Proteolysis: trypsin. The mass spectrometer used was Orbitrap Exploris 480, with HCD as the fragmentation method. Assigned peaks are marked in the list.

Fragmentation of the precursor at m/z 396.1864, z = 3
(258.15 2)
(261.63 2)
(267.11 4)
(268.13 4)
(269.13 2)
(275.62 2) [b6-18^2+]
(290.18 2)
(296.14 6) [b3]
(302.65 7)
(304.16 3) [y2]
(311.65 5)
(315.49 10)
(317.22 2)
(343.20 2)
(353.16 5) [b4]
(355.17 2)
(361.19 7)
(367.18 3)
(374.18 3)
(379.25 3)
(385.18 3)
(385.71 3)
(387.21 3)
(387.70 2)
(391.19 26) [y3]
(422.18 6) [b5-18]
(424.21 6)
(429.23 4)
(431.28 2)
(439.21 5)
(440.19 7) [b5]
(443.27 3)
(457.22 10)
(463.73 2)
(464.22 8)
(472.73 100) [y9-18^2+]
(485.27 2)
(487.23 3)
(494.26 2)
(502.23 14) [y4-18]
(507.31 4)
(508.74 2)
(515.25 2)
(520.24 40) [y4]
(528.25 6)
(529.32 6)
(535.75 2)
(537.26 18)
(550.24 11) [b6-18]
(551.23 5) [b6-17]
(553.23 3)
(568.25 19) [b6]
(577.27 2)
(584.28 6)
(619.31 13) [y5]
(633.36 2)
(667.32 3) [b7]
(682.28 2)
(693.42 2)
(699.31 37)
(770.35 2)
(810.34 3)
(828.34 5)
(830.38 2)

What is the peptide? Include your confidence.
SHAGSQVESER
Assignment confidence: 0.99

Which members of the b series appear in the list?
b3, b4, b5, b6 and b7.

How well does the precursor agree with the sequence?
The calculated value is m/z 396.1864, and the resulting error is 0.0 ppm.

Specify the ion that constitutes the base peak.
m/z 472.73, ion y9-18^2+, the last 9 residues (AGSQVESER), charge 2+ after loss of water.